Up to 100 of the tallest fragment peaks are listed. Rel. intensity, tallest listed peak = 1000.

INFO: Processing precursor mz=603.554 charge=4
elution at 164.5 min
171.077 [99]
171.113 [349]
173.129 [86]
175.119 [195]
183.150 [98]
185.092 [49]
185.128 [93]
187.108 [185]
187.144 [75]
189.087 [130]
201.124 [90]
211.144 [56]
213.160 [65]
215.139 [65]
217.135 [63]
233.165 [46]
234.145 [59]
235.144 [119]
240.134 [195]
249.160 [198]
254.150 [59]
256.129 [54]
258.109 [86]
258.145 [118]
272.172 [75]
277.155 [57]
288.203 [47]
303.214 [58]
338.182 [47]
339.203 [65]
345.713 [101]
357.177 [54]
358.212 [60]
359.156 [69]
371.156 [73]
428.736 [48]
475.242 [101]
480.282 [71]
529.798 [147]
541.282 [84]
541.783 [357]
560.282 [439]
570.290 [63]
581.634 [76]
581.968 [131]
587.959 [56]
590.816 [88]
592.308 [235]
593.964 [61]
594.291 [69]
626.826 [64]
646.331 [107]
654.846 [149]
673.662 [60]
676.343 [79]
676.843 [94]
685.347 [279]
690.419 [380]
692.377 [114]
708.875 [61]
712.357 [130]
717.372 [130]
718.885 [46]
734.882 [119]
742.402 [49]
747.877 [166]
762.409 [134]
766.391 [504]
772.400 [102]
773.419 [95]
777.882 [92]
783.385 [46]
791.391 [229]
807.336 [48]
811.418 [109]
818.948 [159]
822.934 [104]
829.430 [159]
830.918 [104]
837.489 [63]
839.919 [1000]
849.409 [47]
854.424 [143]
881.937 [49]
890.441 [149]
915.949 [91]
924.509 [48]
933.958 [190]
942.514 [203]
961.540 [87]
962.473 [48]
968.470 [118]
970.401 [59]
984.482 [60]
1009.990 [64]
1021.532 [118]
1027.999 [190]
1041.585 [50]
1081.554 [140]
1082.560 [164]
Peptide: GISVSTSTPSADQVLNHLEHYR
Conf.: 0.99
Calculated monoisotopic mass: 2410.1877 Da
Share of listed intensity explained: 42%
Protein match: Integrator complex subunit 3 (IntS3, Q7PLS8)
Location: 930-951
Protein's organism: Drosophila melanogaster
Order not shown by the fragments: G1-I2, L18-E19
Peak identities: y1 (175.119) | y2 (338.182) | y3 (475.242) | y5 (717.372) | y6 (854.424) | y7 (968.470) | y8 (1081.554) | y8 2+ (541.282) | y9 2+ (590.816) | y10 2+ (654.846) | y11 2+ (712.357) | y12 2+ (747.877) | y13 2+ (791.391) | y14 2+ (839.919) | y14 3+ (560.282) | y15 2+ (890.441) | y15 3+ (593.964) | y16 2+ (933.958) | y17 2+ (984.482) | y18 2+ (1027.999) | b2 (171.113) | b3 (258.145) | y10-NH3 2+ (646.331) | y14-H2O 2+ (830.918) | y15-NH3 2+ (881.937) | b3-H2O (240.134) | b4-H2O (339.203) | int PSA (256.129) | int TPSA (357.177) | int PSAD (371.156) | y8 isotope (1082.560)

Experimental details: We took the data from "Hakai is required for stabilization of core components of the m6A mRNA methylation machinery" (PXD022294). This one is from Drosophila melanogaster. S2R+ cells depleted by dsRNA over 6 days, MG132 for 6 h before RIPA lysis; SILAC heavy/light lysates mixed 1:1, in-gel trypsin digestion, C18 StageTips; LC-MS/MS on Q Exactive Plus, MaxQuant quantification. Conditions of this sample: strain: S2R+; material: cells; genotype: control knockdown (lacZ dsRNA). Enzyme: trypsin. Which instrument and fragmentation? Q Exactive Plus and HCD.